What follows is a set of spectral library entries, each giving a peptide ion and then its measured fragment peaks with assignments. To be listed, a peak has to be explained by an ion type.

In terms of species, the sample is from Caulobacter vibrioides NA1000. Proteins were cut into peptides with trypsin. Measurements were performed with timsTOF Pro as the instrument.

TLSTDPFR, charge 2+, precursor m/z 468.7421
(286.106 1)[int. STD-H2O]  (302.167 2)[b3]  (304.116 2)[int. STD]  (402.214 5)[y3-NH3]  (419.241 51)[y3]
(459.737 2)[parent-H2O++]  (534.267 7)[y4]  (635.314 18)[y5]  (704.341 4)[y6-H2O]  (722.344 100)[y6]
(835.438 3)[y7]
ID confidence: 0.99

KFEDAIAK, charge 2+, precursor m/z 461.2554
(218.152 7)[y2]  (258.162 3)[b2-H2O]  (298.106 4)[int. EDA-H2O]  (316.114 17)[int. EDA]  (331.236 5)[y3]
(392.146 28)[int. FED]  (402.272 17)[y4]  (429.196 9)[int. EDAI]  (452.251 5)[parent-H2O++]  (503.214 12)[b4-NH3]
(517.300 22)[y5]  (520.241 11)[b4]  (563.279 7)[a5]  (591.279 33)[b5]  (628.336 11)[y6-H2O]
(687.332 11)[b6-NH3]  (704.361 23)[b6]  (747.403 5)[a7]  (775.397 15)[b7]  (793.408 100)[y7]
(921.505 88)[parent]
ID confidence: 0.99

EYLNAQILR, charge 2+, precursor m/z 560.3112
(228.134 3)[int. LN]  (265.119 24)[a2]  (293.113 10)[b2]  (388.184 3)[b3-H2O]  (401.284 18)[y3]
(502.226 4)[b4-H2O]  (529.346 26)[y4]  (551.794 4)[parent-NH3++]  (573.268 9)[b5-H2O]  (600.380 49)[y5]
(697.393 5)[y6-NH3]  (714.425 100)[y6]  (827.504 69)[y7]
ID confidence: 0.99

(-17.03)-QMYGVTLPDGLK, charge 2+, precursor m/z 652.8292
(317.216 6)[y3]  (352.132 3)[int. MYG]  (378.148 4)[a3]  (406.141 35)[b3]  (413.241 3)[y8-NH3++]
(421.210 8)[int. YGVT]  (432.243 2)[y4]  (463.159 41)[b4]  (522.787 4)[y10-H2O++]  (529.297 93)[y5]
(531.794 7)[y10++]  (562.231 6)[b5]  (642.382 44)[y6]  (645.261 6)[b6-H2O]  (663.283 8)[b6]
(725.417 2)[y7-H2O]  (743.427 100)[y7]  (758.350 7)[b7-H2O]  (842.497 15)[y8]  (899.517 22)[y9]
ID confidence: 0.99